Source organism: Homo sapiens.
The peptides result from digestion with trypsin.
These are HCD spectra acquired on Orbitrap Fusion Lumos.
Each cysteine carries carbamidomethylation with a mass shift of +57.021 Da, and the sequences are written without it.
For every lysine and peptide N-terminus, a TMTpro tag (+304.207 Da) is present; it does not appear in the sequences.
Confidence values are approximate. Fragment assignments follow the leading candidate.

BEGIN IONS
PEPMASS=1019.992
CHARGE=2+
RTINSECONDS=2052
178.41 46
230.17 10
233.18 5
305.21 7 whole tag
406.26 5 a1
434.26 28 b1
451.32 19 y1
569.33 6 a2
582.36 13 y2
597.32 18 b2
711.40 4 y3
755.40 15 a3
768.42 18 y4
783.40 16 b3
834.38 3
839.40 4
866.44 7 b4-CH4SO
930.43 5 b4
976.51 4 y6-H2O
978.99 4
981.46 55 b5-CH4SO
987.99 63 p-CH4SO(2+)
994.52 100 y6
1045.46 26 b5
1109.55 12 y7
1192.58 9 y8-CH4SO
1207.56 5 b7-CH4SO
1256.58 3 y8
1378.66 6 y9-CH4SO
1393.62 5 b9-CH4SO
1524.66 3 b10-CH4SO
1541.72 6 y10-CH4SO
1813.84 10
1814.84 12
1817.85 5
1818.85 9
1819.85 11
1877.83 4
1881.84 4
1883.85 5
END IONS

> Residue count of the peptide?
Length: 11 residues.

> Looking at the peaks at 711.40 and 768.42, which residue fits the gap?
The spacing of 57.02 matches glycine (G), whose residue mass is 57.02.

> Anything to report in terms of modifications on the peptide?
Yes. What should be reported: oxidation on M4.

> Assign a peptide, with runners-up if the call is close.
EYWM(+15.99)DPEGEMK (prob. 99%)

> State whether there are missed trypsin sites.
It has none.

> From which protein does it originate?
Activated RNA polymerase II transcriptional coactivator p15 (SUB1, P53999), residues 87 to 97.

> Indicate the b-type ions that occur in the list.
b1, b2, b3, b4 and b5.

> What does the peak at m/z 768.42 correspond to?
It is y4 at m/z 768.42: the last 4 residues (GEMK), charge 1+.